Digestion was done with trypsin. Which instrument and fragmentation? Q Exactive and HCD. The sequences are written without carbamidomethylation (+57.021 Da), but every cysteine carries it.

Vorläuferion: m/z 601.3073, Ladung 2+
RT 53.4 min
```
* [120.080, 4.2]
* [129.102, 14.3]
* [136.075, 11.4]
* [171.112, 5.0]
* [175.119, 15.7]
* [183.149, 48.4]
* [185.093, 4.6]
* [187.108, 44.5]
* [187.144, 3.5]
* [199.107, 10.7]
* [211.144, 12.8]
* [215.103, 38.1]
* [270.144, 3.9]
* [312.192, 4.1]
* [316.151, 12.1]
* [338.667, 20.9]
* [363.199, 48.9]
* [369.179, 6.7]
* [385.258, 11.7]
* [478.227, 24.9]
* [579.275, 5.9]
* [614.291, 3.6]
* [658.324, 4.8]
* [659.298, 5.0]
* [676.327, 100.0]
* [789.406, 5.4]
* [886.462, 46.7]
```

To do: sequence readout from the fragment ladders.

With a charge of 2+, the precursor at m/z 601.3073 amounts to 1200.600 Da as a neutral molecule.

y ladder from the C-terminus, baseline water + proton = 19.018:
y1 175.119: +156.101 = R
y3 363.199: +188.080 = possibly G + M, or S + T (order not shown)
y4 478.227: +115.028 = D
y5 579.275: +101.048 = T
y6 676.327: +97.052 = P
y7 789.406: +113.079 = L/I
y8 886.462: +97.056 = P
Whole peptide (MH+) minus the last y ion: 315.15 = a stretch that the mass alone does not identify

b-ion series, N-terminus onward, starting at 1.007 (a proton):
b2 215.103: +214.096 = possibly D + V (order not shown)
b3 316.151: +101.048 = T

Result: [gap 214.096]TPLPTD[gap 188.080]R, incomplete where a mass is shown. Each L may be isoleucine.

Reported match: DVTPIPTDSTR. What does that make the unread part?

DV accounts for the 214.096 gap (calc. 214.095).
ST accounts for the 188.080 gap (calc. 188.080).
Calculated mass 1200.599 Da; observed 1200.600 Da.

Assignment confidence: 99%
Ions assigned:
- 171.112: internal-TP-28
- 175.119: y1
- 183.149: internal-PI-28
- 187.108: a2
- 199.107: internal-TP
- 211.144: internal-PI
- 215.103: b2
- 312.192: internal-TPI
- 316.151: b3
- 338.667: y6^2+
- 363.199: y3
- 478.227: y4
- 579.275: y5
- 659.298: y6-17
- 676.327: y6
- 789.406: y7
- 886.462: y8